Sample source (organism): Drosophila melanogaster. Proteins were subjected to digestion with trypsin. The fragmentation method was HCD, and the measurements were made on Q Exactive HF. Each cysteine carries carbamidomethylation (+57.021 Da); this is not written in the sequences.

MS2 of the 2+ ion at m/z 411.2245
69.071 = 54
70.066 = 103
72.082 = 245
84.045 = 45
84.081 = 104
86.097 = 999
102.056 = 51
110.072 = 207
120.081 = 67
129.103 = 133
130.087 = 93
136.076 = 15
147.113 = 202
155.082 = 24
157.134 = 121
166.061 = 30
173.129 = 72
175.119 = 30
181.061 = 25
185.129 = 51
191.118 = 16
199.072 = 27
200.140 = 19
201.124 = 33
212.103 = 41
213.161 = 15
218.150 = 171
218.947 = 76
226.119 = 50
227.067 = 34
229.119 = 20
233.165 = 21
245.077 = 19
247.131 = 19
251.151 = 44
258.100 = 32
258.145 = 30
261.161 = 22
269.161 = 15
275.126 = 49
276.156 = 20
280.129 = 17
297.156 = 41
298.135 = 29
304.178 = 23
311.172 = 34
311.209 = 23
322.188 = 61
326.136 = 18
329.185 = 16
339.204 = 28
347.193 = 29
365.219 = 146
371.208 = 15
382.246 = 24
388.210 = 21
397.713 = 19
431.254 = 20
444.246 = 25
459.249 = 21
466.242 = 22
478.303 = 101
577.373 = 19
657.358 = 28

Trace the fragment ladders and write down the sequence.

Precursor m/z = 411.2245, charge = 2+, neutral mass = 820.434 Da.

Here is the y series, read from the C-terminus and starting from water plus a proton (19.018):
y1 147.113: +128.095 = K
y2 218.150: +71.037 = A
y3 365.219: +147.069 = F
y4 478.303: +113.084 = L/I
y5 577.373: +99.070 = V
Taking the last y ion from MH+ leaves 244.07 = a gap that may be D + E, or M(+15.99) + P (this step gives no order)

Reading, N- to C-terminus: [244.07 Da]VLFAK (unresolved stretches are given as masses). L stands for leucine or isoleucine, which have the same mass.

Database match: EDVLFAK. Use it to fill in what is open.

- ED: calculated 244.070, observed 244.07
The whole peptide comes to 820.433 Da, against 820.434 measured.

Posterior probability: 99%
Matched peaks: 72.082 [imm V] | 84.045 [imm E-H2O] | 84.081 [imm K-NH3] | 86.097 [imm L/I] | 102.056 [a1] | 120.081 [imm F] | 129.103 [y1-H2O] | 130.087 [y1-NH3] | 147.113 [y1] | 200.140 [y2-H2O] | 201.124 [y2-NH3] | 213.161 [int VL] | 218.150 [y2] | 227.067 [b2-H2O] | 233.165 [int LF-CO] | 245.077 [b2] | 261.161 [int LF] | 326.136 [b3-H2O] | 365.219 [y3] | 478.303 [y4] | 577.373 [y5]